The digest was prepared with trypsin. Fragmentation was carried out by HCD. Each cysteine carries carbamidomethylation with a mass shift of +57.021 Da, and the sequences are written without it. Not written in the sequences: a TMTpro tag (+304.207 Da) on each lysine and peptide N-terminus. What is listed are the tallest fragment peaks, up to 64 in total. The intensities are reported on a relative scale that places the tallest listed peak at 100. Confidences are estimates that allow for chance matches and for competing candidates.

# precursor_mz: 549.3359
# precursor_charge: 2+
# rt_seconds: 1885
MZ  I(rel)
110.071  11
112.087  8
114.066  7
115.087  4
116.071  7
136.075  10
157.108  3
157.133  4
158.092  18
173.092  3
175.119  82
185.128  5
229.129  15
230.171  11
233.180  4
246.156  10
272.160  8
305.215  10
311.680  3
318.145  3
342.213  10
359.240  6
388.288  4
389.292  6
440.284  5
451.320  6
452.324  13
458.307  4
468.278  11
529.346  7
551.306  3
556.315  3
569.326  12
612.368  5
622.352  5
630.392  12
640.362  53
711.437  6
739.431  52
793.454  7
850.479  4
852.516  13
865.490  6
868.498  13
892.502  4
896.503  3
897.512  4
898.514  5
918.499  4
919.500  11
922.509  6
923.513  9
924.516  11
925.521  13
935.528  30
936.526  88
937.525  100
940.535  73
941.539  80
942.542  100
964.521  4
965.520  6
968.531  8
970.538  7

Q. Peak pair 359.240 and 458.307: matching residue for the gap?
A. A difference of 99.067 is observed; it matches valine (V), residue mass 99.068.

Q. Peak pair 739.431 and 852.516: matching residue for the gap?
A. The interval measures 113.085 and matches leucine or isoleucine (L/I), residue mass 113.084.

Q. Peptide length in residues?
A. Its length is 7 residues.

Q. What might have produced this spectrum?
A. YTAVLAR
Probability correct: 0.99

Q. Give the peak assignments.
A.
ion	m/z
immonium R-17	112.087
immonium Y	136.075
y1-18	157.108
y1-17	158.092
y1	175.119
y2-17	229.129
y2	246.156
int. TAV	272.160
cleaved tag	305.215
y3-17	342.213
y3	359.240
a1	440.284
y4	458.307
b1	468.278
y5	529.346
b2	569.326
a3	612.368
b3-18	622.352
y6	630.392
b3	640.362
a4	711.437
b4	739.431
b5	852.516

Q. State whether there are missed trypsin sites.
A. There are none.

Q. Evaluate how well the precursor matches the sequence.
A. The error is +0.6 ppm relative to the theoretical m/z of 549.3355.